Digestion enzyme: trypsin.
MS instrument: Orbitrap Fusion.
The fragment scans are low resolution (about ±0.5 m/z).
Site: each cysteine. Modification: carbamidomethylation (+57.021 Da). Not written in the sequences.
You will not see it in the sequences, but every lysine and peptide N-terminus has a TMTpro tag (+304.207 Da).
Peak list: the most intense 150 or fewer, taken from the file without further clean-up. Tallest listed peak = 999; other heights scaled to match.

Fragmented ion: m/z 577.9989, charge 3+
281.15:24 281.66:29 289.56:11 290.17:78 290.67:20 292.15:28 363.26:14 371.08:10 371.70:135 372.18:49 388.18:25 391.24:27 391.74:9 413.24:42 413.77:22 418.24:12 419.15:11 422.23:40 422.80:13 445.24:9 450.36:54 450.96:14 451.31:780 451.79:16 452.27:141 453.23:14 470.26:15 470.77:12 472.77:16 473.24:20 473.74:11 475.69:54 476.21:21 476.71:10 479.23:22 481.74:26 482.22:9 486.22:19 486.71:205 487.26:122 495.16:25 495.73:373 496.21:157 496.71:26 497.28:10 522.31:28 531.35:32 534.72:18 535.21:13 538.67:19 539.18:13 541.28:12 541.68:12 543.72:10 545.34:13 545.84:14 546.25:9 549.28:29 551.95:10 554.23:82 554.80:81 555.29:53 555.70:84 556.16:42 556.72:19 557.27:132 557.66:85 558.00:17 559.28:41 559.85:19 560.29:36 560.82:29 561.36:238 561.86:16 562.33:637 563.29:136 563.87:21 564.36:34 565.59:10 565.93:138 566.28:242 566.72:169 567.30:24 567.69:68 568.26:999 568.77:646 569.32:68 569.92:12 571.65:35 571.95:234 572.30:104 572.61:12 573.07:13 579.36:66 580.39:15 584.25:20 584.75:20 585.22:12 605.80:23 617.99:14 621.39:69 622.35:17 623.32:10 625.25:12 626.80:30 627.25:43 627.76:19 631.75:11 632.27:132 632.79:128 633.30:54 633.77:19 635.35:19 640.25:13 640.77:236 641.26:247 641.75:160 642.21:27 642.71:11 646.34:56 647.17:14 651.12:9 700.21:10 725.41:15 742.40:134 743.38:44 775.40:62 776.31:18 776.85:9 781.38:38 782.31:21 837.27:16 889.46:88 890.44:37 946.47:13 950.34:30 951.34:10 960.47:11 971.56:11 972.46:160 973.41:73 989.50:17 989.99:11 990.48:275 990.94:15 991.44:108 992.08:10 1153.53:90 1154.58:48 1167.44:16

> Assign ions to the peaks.
451.31 (y_1 +K) | 742.40 (y_3 +YQ) | 371.70 (y_3^2+) | 422.23 (y_4^2+ +T) | 479.23 (y_5^2+ +N) | 531.35 (b_2 +II) | 646.34 (b_3 +D) | 775.40 (b_4 +E) | 889.46 (b_5 +N) | 990.48 (b_6 +T) | 495.73 (b_6^2+) | 1153.53 (b_7 +Y) | 641.26 (b_8^2+ +Q) | 561.36 (y_2-H2O) | 562.33 (y_2-NH3) | 972.46 (b_6-H2O) | 486.71 (b_6-H2O^2+) | 568.26 (b_7-H2O^2+) | 632.27 (b_8-H2O^2+) | 571.95 (parent-H2O^3+) | 563.29 (y_2-NH3 isotope) | 647.17 (b_3 isotope) | 743.38 (y_3 isotope) | 776.31 (b_4 isotope) | 890.44 (b_5 isotope) | 973.41 (b_6-H2O isotope) | 1154.58 (b_7 isotope)

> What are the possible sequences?
IIDENTYQK [99%]

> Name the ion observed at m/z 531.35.
You are looking at b_2 at m/z 531.35, which corresponds to the first 2 residues (II), charge 1+.